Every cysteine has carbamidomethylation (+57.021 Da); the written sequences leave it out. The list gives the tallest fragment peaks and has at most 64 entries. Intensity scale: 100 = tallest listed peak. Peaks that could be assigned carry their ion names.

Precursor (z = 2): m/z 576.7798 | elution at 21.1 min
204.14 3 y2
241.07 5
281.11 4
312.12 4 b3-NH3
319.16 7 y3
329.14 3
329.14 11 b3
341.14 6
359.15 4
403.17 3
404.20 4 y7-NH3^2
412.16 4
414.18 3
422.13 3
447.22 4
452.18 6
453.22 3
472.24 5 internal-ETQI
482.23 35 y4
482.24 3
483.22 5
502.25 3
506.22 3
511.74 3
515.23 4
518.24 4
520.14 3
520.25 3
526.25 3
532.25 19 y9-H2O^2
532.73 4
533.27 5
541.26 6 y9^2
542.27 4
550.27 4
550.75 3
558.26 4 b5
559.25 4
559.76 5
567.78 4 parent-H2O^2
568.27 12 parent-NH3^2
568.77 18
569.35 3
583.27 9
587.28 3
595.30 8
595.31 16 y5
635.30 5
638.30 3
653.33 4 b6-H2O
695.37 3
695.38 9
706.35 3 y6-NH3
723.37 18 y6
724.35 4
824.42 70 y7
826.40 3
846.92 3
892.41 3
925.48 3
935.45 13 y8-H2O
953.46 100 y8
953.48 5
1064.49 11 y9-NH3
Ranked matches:
1. AQETQIYDGK, confident
Mods: none
Monoisotopic mass: 1151.5459 Da
Mass error: -0.7 ppm
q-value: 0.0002
From protein: Carboxypeptidase regulatory-like domain-containing protein (NEF87_005053, A0ABY6HZG1)
Position in protein: 254-263
Organism: Candidatus Lokiarchaeum
Measured neutral mass: 1151.545 Da

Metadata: Taxonomy: Candidatus Lokiarchaeum ossiferum. Recorded for this sample: material: formaldehyde-crosslinked cell lysate; treatment: IgG beads (control); extract: immunoprecipitation, on-bead digest. The peptides come from proteins digested with trypsin. Instrument = timsTOF HT.